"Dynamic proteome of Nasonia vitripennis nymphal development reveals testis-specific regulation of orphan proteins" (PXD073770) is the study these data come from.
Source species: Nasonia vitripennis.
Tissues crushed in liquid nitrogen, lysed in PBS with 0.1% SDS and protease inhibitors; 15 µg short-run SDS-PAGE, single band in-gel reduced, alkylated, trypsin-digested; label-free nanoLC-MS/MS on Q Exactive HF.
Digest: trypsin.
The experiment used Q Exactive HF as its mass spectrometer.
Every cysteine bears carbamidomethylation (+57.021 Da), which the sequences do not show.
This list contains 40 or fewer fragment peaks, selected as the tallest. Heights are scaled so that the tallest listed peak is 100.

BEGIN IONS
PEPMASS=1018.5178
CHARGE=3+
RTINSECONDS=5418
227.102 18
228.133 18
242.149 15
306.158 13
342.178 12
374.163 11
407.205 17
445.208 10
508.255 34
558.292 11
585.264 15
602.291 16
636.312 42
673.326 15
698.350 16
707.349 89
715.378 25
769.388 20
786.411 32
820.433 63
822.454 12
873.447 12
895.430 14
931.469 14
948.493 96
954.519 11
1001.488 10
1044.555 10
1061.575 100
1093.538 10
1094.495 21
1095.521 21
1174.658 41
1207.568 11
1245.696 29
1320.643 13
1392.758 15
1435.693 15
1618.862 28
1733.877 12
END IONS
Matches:
1. INNPYLASYGVQDPEFAIIQLAQTTMR (prob. 99%)
Chemical formula: C137H213N35O42S; Precursor error: -0.4 ppm; Backbone bonds with an ion: 21 of 26; Source protein: Band 7 domain-containing protein (100123383, A0A7M7H6Q2); Organism: Nasonia vitripennis; Neutral mass: 3052.532 Da
What each peak is: 306.158 y2, 407.205 y3, 508.255 y4, 636.312 y5, 707.349 y6, 820.433 y7, 948.493 y8, 1061.575 y9, 1174.658 y10, 1245.696 y11, 1392.758 y12, 1618.862 y14, 1733.877 y15, 931.469 y16^2+, 228.133 b2, 342.178 b3, 602.291 b5, 715.378 b6, 786.411 b7, 873.447 b8, 1093.538 b10, 1320.643 b12, 1435.693 b13, 1044.555 y9-17, 585.264 b5-17, 698.350 b6-17, 769.388 b7-17, 227.102 internal PE, 242.149 internal IQ, 445.208 internal PEFA, 558.292 internal PEFAI